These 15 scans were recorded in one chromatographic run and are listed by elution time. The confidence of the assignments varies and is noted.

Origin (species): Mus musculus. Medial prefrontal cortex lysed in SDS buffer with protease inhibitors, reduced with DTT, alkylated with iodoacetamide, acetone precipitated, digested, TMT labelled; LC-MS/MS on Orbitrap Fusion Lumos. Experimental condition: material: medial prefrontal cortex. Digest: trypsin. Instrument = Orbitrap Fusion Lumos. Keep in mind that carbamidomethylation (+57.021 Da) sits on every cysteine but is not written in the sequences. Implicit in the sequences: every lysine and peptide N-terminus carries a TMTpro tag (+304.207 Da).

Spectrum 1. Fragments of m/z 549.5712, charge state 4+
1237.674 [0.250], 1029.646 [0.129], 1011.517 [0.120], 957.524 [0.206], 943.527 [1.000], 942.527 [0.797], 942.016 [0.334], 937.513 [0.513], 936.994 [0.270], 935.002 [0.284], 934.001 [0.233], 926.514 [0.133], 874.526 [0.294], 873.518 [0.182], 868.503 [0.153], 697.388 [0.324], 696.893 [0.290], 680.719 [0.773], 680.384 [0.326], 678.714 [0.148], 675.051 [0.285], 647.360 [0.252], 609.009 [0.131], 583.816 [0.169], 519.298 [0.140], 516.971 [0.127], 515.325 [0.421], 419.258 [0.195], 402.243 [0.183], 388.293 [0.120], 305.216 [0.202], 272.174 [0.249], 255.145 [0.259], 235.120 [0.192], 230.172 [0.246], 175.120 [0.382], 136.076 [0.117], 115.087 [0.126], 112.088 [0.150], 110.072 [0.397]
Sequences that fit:
- NLDRPHEPEKVPR | 0.99
Annotated peaks:
175.120	y1
272.174	y2
1029.646	y6
515.325	y6(2+)
696.893	y9(2+)
516.971	y10(3+)
419.258	b1
647.360	b3
402.243	b4(2+)
519.298	b6(2+)
583.816	b7(2+)
609.009	b10(3+)
255.145	y2-17
110.072	imm H
112.088	imm R-17
305.216	tag ion

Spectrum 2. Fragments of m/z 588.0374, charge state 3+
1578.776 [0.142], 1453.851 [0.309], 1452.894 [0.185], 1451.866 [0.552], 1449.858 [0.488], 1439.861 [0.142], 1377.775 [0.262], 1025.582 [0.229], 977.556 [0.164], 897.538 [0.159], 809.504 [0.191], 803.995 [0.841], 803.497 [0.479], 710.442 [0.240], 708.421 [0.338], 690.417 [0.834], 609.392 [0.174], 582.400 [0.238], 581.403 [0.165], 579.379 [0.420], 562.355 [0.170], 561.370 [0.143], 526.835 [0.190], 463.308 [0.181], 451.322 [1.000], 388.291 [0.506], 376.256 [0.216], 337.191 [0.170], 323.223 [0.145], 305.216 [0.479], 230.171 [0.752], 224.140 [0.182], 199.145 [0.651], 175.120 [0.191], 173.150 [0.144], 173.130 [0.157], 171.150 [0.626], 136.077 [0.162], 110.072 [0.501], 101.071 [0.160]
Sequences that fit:
- KSEVTGTK | 0.99
Annotated peaks:
451.322	y1
609.392	y3
710.442	y4
809.504	y5
1025.582	y7
526.835	b4(2+)
305.216	tag ion

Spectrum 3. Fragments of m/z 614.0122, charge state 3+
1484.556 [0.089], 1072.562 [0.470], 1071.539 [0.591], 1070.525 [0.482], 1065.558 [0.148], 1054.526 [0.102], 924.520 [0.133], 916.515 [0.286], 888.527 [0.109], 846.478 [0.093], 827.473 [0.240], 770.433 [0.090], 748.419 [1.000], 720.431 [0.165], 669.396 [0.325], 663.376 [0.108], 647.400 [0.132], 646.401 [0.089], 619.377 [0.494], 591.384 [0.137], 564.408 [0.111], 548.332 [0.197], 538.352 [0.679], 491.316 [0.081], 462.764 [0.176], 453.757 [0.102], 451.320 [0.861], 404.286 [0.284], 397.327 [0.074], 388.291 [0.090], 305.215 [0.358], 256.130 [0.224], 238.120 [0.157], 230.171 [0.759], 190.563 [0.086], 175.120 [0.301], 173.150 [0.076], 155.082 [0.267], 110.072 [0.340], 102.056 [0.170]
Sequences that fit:
- VSGAEPAPGTMSK | 0.99
Annotated peaks:
451.320	y1
538.352	y2
669.396	y3
770.433	y4
827.473	y5
924.520	y6
462.764	y6(2+)
404.286	b1
491.316	b2
548.332	b3
619.377	b4
748.419	b5
916.515	b7
453.757	y6-18(2+)
591.384	a4
155.082	internal PG
238.120	internal PGT-18
256.130	internal PGT
102.056	imm E
305.215	tag ion

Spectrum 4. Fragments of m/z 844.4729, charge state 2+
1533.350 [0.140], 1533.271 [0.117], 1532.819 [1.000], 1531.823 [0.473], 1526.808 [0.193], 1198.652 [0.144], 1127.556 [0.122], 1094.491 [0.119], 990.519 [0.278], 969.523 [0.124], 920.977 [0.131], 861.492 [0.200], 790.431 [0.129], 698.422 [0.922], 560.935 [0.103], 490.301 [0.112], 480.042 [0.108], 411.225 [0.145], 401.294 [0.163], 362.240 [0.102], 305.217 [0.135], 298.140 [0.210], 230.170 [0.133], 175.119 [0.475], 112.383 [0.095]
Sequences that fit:
- GQAGTAAEPAELIR | 0.99
Annotated peaks:
175.119	y1
401.294	y3
698.422	y6
969.523	y9
1198.652	y12
362.240	b1
490.301	b2
790.431	b6
990.519	b8
298.140	internal AEP
411.225	internal PAEL
305.217	tag ion

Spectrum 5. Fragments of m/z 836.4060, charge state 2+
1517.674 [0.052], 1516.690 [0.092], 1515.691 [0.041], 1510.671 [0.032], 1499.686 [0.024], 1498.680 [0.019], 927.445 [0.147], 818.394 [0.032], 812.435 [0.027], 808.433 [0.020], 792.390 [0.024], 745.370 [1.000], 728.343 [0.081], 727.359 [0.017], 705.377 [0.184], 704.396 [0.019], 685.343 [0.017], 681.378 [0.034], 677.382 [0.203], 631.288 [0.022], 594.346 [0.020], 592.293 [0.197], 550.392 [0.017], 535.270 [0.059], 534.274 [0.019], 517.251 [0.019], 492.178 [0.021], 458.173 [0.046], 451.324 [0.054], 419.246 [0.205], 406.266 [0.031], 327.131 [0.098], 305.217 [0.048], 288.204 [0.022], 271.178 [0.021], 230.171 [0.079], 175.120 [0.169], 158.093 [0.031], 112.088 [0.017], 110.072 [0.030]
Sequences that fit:
- TTSSMDPNDMLR | 0.99
Annotated peaks:
175.120	y1
288.204	y2
419.246	y3
534.274	y4
745.370	y6
406.266	b1
594.346	b3
681.378	b4
927.445	b6
158.093	y1-17
271.178	y2-17
517.251	y4-17
631.288	y5-17
727.359	y6-18
728.343	y6-17
327.131	internal DPN
458.173	internal MDPN
112.088	imm R-17
305.217	tag ion

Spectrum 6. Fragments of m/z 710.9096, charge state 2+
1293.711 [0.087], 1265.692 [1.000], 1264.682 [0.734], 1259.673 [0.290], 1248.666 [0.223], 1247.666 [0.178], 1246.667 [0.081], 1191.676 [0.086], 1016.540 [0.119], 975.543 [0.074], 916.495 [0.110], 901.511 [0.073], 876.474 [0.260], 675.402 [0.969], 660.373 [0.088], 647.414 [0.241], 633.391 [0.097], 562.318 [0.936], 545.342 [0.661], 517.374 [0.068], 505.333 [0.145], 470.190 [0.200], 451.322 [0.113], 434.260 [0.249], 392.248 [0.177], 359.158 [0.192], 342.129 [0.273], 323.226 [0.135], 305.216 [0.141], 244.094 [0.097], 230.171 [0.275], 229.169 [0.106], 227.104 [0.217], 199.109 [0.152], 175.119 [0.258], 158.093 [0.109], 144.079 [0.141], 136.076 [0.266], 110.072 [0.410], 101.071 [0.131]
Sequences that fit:
- SIQQDVLGTR | 0.99
Annotated peaks:
175.119	y1
545.342	y5
660.373	y6
916.495	y8
392.248	b1
505.333	b2
633.391	b3
876.474	b5
975.543	b6
158.093	y1-17
101.071	imm Q
305.216	tag ion

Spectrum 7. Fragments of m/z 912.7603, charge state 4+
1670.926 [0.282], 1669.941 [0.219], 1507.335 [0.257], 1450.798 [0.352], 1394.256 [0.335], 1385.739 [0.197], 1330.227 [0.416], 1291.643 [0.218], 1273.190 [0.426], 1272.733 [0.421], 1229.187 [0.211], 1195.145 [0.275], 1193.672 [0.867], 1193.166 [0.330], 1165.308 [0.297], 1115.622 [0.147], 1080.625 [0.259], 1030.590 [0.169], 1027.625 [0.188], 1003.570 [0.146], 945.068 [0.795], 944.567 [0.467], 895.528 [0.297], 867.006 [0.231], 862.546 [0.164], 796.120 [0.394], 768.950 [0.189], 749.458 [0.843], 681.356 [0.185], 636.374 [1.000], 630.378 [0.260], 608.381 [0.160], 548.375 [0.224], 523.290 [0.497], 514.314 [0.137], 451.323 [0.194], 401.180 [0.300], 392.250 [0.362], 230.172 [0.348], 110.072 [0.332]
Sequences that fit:
- SMIILQDSAPEVGDVPRPAPAATPPERPK | 0.90
Annotated peaks:
451.323	y1
548.375	y2
1027.625	y6
514.314	y6(2+)
944.567	y15(2+)
1030.590	y17(2+)
1193.166	y20(2+)
392.250	b1
523.290	b2
636.374	b3
749.458	b4
862.546	b5
608.381	a3
945.068	y15(2+) 13C
1193.672	y20(2+) 13C

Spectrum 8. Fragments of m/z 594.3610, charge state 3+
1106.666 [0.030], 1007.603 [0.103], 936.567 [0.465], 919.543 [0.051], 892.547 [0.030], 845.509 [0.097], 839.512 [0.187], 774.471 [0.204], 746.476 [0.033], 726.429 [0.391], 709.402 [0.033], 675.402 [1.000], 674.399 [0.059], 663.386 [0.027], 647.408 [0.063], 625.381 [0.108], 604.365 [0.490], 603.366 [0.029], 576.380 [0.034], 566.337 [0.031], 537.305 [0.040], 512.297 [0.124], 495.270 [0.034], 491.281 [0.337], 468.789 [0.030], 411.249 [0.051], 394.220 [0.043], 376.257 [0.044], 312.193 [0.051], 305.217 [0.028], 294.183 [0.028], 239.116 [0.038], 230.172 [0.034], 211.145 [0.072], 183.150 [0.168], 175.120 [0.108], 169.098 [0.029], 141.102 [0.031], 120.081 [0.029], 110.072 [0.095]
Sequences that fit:
- ADLAVAPLTITHVR | 0.99
Annotated peaks:
175.120	y1
411.249	y3
512.297	y4
625.381	y5
726.429	y6
839.512	y7
936.567	y8
468.789	y8(2+)
1007.603	y9
1106.666	y10
376.257	b1
491.281	b2
604.365	b3
675.402	b4
774.471	b5
845.509	b6
394.220	y3-17
495.270	y4-17
709.402	y6-17
919.543	y8-17
647.408	a4
746.476	a5
141.102	internal AP-28
169.098	internal AP
183.150	internal PL-28
211.145	internal PL
239.116	internal TH
294.183	internal PLT-18
312.193	internal PLT
663.386	internal PLTITH
110.072	imm H
305.217	tag ion

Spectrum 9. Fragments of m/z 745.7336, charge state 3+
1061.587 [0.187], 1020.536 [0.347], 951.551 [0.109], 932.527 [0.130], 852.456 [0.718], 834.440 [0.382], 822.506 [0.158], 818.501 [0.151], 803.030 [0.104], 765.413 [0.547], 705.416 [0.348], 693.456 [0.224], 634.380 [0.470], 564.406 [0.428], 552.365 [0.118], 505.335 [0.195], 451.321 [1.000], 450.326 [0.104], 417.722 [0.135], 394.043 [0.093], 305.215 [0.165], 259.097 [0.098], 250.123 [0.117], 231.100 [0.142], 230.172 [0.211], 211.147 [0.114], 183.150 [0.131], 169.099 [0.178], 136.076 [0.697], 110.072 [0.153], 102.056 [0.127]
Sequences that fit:
- TVEMSPAYTEEELK | 0.99
Annotated peaks:
451.321	y1
564.406	y2
693.456	y3
822.506	y4
951.551	y5
505.335	b2
634.380	b3
765.413	b4
852.456	b5
1020.536	b7
834.440	b5-18
169.099	internal PA
231.100	internal TE
102.056	imm E
136.076	imm Y
305.215	tag ion

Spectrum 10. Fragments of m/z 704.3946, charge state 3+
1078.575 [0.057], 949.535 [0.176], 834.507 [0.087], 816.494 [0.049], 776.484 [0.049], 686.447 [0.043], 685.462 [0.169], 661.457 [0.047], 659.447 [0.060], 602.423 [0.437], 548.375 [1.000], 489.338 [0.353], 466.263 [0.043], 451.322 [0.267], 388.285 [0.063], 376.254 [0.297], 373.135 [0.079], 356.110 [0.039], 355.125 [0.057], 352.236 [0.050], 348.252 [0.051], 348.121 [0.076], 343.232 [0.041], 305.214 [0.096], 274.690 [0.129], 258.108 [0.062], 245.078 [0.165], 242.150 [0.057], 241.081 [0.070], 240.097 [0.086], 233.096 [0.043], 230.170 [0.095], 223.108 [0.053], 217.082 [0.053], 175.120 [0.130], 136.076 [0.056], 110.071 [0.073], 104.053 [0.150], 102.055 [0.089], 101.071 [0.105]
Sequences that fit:
- AILTMDEQEDLPK | 0.99
Annotated peaks:
451.322	y1
548.375	y2
274.690	y2(2+)
661.457	y3
776.484	y4
376.254	b1
489.338	b2
602.423	b3
834.507	b5
949.535	b6
1078.575	b7
685.462	b4-18
816.494	b5-18
348.252	a1
217.082	internal DE-28
233.096	internal TM
240.097	internal EQ-18
245.078	internal DE
258.108	internal EQ
348.121	internal TMD
355.125	internal DEQ-18
373.135	internal DEQ
101.071	imm Q
102.055	imm E
104.053	imm M
305.214	tag ion

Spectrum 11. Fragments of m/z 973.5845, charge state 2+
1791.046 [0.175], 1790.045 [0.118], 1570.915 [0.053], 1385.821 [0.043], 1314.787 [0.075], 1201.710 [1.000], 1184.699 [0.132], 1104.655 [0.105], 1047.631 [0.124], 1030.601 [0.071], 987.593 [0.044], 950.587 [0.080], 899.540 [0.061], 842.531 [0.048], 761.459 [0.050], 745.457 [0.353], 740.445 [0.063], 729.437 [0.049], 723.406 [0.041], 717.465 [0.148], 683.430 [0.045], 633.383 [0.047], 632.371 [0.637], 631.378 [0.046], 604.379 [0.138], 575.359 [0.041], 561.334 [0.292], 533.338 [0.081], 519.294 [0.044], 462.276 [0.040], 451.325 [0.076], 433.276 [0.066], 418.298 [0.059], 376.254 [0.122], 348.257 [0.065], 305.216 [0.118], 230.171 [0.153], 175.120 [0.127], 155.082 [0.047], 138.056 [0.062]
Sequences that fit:
- AGQAIPGPPLGPILGQR | 0.99
Annotated peaks:
175.120	y1
683.430	y6
740.445	y7
950.587	y9
1047.631	y10
1104.655	y11
1201.710	y12
1314.787	y13
1385.821	y14
1570.915	y16
376.254	b1
433.276	b2
561.334	b3
632.371	b4
745.457	b5
899.540	b7
1030.601	y10-17
1184.699	y12-17
348.257	a1
533.338	a3
604.379	a4
717.465	a5
155.082	internal PG
462.276	internal PGPPL
519.294	internal PGPPLG
575.359	internal PPLGPI
305.216	tag ion

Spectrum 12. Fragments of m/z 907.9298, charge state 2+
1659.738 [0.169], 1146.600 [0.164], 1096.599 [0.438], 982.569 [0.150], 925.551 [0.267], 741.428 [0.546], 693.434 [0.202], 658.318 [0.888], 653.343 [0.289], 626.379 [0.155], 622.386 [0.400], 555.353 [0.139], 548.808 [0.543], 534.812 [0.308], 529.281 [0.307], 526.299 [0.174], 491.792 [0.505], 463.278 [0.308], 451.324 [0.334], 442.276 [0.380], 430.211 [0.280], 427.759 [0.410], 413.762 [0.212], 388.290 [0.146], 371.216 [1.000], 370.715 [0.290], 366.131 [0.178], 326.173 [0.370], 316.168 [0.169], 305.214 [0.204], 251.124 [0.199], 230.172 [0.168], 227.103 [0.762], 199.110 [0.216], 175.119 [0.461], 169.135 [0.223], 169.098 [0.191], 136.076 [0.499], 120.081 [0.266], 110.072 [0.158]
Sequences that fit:
- FCFWPDSPSPDR | 0.60
Annotated peaks:
175.119	y1
658.318	y6
120.081	imm F
305.214	tag ion

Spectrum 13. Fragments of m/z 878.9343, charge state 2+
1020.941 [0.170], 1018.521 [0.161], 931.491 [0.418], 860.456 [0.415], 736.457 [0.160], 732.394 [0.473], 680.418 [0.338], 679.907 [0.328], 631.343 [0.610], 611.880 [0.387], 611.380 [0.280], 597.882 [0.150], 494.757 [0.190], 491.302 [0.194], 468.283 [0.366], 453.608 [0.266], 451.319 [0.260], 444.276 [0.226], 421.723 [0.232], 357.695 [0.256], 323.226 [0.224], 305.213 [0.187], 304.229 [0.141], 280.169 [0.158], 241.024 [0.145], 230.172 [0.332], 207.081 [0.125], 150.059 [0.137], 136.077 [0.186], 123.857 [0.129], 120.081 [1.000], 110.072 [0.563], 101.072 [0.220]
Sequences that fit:
- YYTQAGGTLGSFGM | 0.99
Annotated peaks:
150.059	y1
207.081	y2
468.283	b1
631.343	b2
732.394	b3
860.456	b4
931.491	b5
101.072	imm Q
120.081	imm F
136.077	imm Y

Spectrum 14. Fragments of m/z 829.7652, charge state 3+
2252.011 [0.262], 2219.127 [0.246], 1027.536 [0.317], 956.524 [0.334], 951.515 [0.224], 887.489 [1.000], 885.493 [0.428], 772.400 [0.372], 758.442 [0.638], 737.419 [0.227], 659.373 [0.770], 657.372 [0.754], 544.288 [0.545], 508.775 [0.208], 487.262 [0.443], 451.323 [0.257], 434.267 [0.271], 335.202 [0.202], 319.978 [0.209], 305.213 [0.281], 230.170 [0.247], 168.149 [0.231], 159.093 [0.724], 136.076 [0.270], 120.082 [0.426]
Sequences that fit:
- AGPEVEWTEDLALDLGPQSR | 0.90
Annotated peaks:
487.262	y4
544.288	y5
657.372	y6
772.400	y7
885.493	y8
956.524	y9
659.373	b4
758.442	b5
887.489	b6
159.093	imm W

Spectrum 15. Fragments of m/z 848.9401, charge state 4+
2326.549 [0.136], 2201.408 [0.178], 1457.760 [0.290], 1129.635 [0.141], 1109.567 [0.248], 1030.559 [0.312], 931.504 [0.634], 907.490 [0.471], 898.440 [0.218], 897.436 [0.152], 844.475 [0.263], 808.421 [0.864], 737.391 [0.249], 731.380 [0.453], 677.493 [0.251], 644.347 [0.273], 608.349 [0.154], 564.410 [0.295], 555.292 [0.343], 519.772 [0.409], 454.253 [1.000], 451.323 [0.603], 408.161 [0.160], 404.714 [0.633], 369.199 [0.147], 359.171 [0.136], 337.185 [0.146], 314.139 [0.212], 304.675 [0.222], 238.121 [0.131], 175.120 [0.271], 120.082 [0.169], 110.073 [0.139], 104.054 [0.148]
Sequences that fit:
- M[Oxidation]GVEAVMALLEGTPDTPACVVSLSGNQAVR | 0.90
Annotated peaks:
175.120	y1
644.347	y6
731.380	y7
844.475	y8
931.504	y9
1030.559	y10
1129.635	y11
1457.760	y14
608.349	b3
737.391	b4
808.421	b5
907.490	b6
1109.567	b8
104.054	imm M